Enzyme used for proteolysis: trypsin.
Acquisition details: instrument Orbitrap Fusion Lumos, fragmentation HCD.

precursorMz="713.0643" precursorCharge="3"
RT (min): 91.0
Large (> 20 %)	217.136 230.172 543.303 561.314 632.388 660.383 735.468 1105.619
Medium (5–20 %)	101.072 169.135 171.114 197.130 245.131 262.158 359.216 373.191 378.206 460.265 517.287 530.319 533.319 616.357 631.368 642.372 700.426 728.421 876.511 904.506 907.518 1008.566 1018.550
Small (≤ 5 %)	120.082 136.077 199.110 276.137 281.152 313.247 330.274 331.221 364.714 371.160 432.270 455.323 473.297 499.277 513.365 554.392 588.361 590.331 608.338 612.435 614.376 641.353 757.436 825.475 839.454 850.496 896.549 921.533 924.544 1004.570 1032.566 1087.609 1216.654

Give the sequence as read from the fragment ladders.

Precursor m/z = 713.0643, charge = 3+, neutral mass = 2136.171 Da.

y series (read from the C-terminus; start 19.018, water plus a proton):
y2 281.152: +262.134 = maybe V + Y; order not shown
y3 378.206: +97.054 = P
y4 735.468: +357.262 = K(+229.16)
y5 850.496: +115.028 = D
y6 907.518: +57.022 = G
y7 1008.566: +101.048 = T
y8 1105.619: +97.053 = P
Spacing between the final y ion and MH+: 1031.56 = an open gap

The b series goes from the N-terminus, and its starting value is a proton (1.007):
b1 359.216: +358.209 = E with the terminal +229.16
b2 460.265: +101.049 = T
b3 561.314: +101.049 = T
b4 660.383: +99.069 = V
b5 757.436: +97.053 = P
b6 904.506: +147.070 = F
b7 1032.566: +128.060 = Q

These singly charged ions give only part of the sequence: [TMT6plex]-ETTVPFQPTGDK[TMT6plex]P{262.134}.

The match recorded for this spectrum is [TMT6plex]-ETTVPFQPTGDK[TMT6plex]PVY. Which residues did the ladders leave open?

- VY: calculated 262.132, observed 262.134
Calculated mass 2136.151 Da; observed 2136.171 Da.

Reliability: very high, 99%
Marked peaks: 281.152 is y2; 378.206 is y3; 735.468 is y4; 850.496 is y5; 907.518 is y6; 1008.566 is y7; 1105.619 is y8; 359.216 is b1; 460.265 is b2; 561.314 is b3; 660.383 is b4; 757.436 is b5; 904.506 is b6; 1032.566 is b7; 1087.609 is y8-H2O; 1216.654 is y9-NH3; 608.338 is y9-H2O^2; 543.303 is b3-H2O; 642.372 is b4-H2O; 331.221 is a1; 432.270 is a2; 533.319 is a3; 632.388 is a4; 876.511 is a6; 1004.570 is a7; 169.135 is int(VP-CO); 171.114 is int(PT-CO); 197.130 is int(VP); 199.110 is int(PT); 217.136 is int(PF-CO); 245.131 is int(PF); 276.137 is int(FQ); 371.160 is int(PTGD); 373.191 is int(PFQ); 455.323 is int(K[TMT6plex]P); 473.297 is int(DK[TMT6plex]); 530.319 is int(GDK[TMT6plex]); 554.392 is int(K[TMT6plex]PV); 631.368 is int(TGDK[TMT6plex]); 728.421 is int(PTGDK[TMT6plex]); 825.475 is int(PTGDK[TMT6plex]P); 101.072 is imm. Q; 120.082 is imm. F; 136.077 is imm. Y; 230.172 is cleaved tag